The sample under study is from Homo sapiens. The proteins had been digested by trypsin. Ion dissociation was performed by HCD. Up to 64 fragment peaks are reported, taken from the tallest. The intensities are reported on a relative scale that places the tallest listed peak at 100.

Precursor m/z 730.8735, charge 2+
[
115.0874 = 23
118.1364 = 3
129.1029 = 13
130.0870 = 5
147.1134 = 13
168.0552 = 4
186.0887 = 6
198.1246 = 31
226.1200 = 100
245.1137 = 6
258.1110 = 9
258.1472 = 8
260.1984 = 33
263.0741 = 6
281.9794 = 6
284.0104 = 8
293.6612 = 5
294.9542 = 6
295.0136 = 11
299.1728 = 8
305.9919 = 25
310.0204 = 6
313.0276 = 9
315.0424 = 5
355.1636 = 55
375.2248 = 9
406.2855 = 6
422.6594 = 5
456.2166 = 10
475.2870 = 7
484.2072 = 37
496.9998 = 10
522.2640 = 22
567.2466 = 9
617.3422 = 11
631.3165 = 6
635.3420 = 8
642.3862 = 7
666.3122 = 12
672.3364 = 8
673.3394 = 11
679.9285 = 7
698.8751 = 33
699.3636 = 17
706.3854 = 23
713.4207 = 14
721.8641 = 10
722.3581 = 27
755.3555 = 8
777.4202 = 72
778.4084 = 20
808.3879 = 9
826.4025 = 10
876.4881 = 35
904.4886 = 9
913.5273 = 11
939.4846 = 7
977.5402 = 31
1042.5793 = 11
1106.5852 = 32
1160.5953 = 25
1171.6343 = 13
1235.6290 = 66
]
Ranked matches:
* PQEETVAALM[Oxidation]DLK	toss-up
* PQEETVAAIM[Oxidation]DIK	toss-up
The sequence fits with Ile and with Leu.
Precursor neutral mass: 1459.732 Da
Assignments (best match):
226.12,b2
777.42,y7
1235.63,y11
355.16,b3
484.21,b4
876.49,y8
260.20,y2
698.88,precursor-CH4SO++
1106.59,y10
198.12,a2
977.54,y9
722.36,precursor-NH3++
706.39,y6
522.26,y4
713.42,y7-CH4SO
1171.63,y11-CH4SO
129.10,y1-H2O
147.11,y1
666.31,b6-H2O
673.34,y12-H2O++
1042.58,y10-CH4SO
617.34,y5-H2O
721.86,precursor-H2O++
826.40,b8
567.25,b5-H2O
258.11,int QE
375.22,y3
808.39,b8-H2O
635.34,y5
755.36,b7
642.39,y6-CH4SO
939.48,b9
130.09,y1-NH3